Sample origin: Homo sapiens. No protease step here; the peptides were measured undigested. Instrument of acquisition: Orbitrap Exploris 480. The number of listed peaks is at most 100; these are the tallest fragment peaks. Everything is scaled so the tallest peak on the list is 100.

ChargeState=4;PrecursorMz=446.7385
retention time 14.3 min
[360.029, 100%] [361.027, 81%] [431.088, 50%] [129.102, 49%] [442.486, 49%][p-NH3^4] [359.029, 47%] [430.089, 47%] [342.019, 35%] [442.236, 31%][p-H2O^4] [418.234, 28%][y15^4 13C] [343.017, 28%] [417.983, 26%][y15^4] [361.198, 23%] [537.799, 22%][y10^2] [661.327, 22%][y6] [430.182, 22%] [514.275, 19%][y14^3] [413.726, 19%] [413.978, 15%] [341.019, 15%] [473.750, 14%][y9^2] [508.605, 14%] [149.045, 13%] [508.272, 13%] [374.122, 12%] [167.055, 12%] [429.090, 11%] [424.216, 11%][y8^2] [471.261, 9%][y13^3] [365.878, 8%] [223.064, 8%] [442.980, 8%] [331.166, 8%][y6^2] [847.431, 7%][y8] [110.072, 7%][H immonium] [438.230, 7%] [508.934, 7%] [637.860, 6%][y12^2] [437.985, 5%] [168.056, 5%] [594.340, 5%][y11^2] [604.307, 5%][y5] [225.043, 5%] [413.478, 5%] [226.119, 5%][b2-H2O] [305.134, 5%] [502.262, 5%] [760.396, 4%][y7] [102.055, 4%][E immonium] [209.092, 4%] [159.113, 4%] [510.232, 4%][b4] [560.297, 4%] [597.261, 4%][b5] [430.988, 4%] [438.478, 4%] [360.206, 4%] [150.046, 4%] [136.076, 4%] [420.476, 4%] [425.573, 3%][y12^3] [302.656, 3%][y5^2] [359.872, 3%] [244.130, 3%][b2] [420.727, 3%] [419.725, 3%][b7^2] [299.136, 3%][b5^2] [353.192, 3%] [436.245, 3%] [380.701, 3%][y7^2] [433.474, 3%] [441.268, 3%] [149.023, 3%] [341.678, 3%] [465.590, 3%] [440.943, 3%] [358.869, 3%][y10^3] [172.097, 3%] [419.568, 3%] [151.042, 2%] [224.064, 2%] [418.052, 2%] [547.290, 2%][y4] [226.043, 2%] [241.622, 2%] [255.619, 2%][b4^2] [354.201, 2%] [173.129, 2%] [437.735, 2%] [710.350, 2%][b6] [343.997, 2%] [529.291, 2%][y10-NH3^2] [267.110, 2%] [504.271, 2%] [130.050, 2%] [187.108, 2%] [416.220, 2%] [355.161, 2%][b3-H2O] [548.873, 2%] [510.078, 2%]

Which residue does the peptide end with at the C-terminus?
That is aspartate (D).

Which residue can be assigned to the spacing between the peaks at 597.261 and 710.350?
The difference is 113.089, which corresponds to leucine or isoleucine (L/I), residue mass 113.084.

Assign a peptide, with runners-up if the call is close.
DKEHSIKVSVGGEKRD
Posterior probability: 0.99